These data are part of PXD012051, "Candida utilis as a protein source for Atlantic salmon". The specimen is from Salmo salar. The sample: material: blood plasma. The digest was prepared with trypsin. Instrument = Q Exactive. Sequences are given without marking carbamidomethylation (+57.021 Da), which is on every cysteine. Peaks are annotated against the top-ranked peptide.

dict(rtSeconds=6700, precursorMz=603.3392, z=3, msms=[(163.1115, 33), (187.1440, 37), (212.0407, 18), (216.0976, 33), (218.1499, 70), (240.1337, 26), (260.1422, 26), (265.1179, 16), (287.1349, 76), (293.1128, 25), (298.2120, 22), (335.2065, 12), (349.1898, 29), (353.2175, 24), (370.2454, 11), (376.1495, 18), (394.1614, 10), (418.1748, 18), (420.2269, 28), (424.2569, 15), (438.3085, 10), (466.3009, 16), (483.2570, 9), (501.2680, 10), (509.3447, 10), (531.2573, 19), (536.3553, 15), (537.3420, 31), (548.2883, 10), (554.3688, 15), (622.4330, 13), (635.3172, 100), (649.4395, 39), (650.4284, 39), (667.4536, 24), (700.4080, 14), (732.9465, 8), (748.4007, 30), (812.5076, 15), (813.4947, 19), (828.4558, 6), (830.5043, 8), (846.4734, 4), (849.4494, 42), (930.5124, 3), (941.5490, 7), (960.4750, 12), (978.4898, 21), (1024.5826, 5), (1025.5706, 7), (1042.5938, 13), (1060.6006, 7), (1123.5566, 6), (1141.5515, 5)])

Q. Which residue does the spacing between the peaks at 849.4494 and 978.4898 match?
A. It works out to 129.0404, which fits glutamate (E) (residue mass 129.0426).

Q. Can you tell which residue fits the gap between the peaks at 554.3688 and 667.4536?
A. A difference of 113.0848 is observed; it matches leucine or isoleucine (L/I), residue mass 113.0841.

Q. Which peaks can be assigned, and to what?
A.
216.10	int(SQ)
218.15	y2
240.13	b2-NH3
260.14	int(MK)
265.12	int(YE-CO)
287.13	int(SQA)
293.11	int(YE)
298.21	int(LLA)
349.19	y3
353.22	b3-NH3
370.25	b3
376.15	int(YET-H2O)
394.16	int(YET)
418.17	int(SQAM)
420.23	y4
466.30	b4-NH3
531.26	y5-NH3
536.36	b5-H2O
537.34	b5-NH3
548.29	y5
554.37	b5
635.32	y6
649.44	b6-H2O
650.43	b6-NH3
667.45	b6
748.40	y7
812.51	b7-H2O
830.50	b7
849.45	y8
941.55	b8-H2O
960.48	y9-H2O
978.49	y9
1042.59	b9-H2O
1060.60	b9
1141.55	y10

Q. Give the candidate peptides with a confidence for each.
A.
#1 QKLLALYETISQAMKA (confidence 99%)

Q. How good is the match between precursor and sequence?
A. The error is +2.4 ppm, given a calculated m/z of 603.3377.

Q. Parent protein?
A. Apolipoprotein A-I isoform X1 (LOC100136573, A0A1S3NQ06), residues 247 to 262; the same sequence is also encoded elsewhere (other genes: 1).